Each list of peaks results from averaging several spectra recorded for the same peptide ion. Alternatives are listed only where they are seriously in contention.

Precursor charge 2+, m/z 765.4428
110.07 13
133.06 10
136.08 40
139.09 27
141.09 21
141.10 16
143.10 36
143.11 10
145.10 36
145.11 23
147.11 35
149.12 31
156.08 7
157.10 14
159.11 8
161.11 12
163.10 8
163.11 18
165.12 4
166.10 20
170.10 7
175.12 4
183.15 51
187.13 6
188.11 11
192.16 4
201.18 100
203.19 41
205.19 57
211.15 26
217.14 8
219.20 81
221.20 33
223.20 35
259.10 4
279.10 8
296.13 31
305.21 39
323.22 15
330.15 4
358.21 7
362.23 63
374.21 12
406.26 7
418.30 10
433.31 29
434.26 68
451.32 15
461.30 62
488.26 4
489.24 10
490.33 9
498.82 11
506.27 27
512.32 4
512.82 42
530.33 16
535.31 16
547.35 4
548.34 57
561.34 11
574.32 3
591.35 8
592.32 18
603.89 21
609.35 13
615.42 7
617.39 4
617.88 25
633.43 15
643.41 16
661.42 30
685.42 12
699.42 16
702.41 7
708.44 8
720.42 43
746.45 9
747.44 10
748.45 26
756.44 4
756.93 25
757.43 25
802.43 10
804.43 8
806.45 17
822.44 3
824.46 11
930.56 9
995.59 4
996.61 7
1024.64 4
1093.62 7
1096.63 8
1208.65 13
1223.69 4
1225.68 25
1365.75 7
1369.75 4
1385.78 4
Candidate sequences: {"(itraq8)-ETGK(itraq8)PIYN": "99%"}
Monoisotopic mass: 1528.8711 Da; Share of listed intensity explained: 24%; Source protein: Glycerol kinase (glpK, P0A6F3); Residues: 93-100; Taxon: Escherichia coli
Assigned peaks: 133.06 = y1+, 296.13 = y2+, 506.27 = y4+, 995.59 = y6+, 1096.63 = y7+, 434.26 = b1+, 535.31 = b2+, 592.32 = b3+, 1024.64 = b4+, 512.82 = b4++, 561.34 = b5++, 617.88 = b6++, 699.42 = b7++, 279.10 = y2-NH3+, 488.26 = y4-H2O+, 489.24 = y4-NH3+, 574.32 = b3-H2O+, 406.26 = a1+, 756.44 = parent-H2O++, 756.93 = parent-NH3++, 374.21 = internal PIY, 136.08 = Y immonium, 305.21 = intact tag, 757.43 = parent-NH3++ isotope

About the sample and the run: Sample source (organism): Escherichia coli. The technique used to fragment the peptides was HCD.